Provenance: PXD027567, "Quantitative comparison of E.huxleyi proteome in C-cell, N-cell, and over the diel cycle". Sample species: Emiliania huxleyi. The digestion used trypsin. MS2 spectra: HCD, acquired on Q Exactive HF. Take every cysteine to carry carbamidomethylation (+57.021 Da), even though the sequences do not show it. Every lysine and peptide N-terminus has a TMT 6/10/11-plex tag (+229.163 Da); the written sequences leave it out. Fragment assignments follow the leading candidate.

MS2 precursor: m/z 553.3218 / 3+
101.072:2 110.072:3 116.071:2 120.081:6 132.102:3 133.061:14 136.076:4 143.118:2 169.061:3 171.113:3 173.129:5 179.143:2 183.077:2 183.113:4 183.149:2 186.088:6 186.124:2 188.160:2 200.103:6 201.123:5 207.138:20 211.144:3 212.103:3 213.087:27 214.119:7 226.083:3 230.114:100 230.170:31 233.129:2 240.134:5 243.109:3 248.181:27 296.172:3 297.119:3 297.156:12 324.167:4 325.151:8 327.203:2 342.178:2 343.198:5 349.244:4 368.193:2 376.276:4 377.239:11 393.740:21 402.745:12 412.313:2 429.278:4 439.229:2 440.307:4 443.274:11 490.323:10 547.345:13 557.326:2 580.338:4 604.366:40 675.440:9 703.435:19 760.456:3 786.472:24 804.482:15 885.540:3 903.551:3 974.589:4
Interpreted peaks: {"y1 +N": 133.061, "y2 +P": 230.114, "y3 +L": 343.198, "b1 +F": 377.239, "b2 +L": 490.323, "b3 +G": 547.345, "b4 +G": 604.366, "b5 +V": 703.435, "b6 +T": 804.482, "b7 +V": 903.551, "b8 +A": 974.589, "y2-H2O": 212.103, "y2-NH3": 213.087, "b6-H2O": 786.472, "b7-H2O": 885.540, "a1": 349.244, "a5": 675.440, "int. LG-CO": 143.118, "int. LG": 171.113, "int. VT-CO": 173.129, "int. VT-H2O": 183.113, "int. LP-CO": 183.149, "int. QG": 186.088, "int. AQ": 200.103, "int. VT": 201.123, "int. LP": 211.144, "int. GGV": 214.119, "int. QGG": 243.109, "int. LGGV": 327.203, "int. QGGV": 342.178, "imm(Q)": 101.072, "imm(F)": 120.081, "intact tag": 230.170}
Peptide: FLGGVTVAQGGVLPN (99%)
Modifications: only the fixed ones; Molecular formula: C73[13C]4H125N18[15N]O21; Calculated mass: 1656.9402 Da; Mass error: +2.0 ppm; Matched intensity: 68%; Bond coverage: 11 of 14; Precursor neutral mass: 1656.944 Da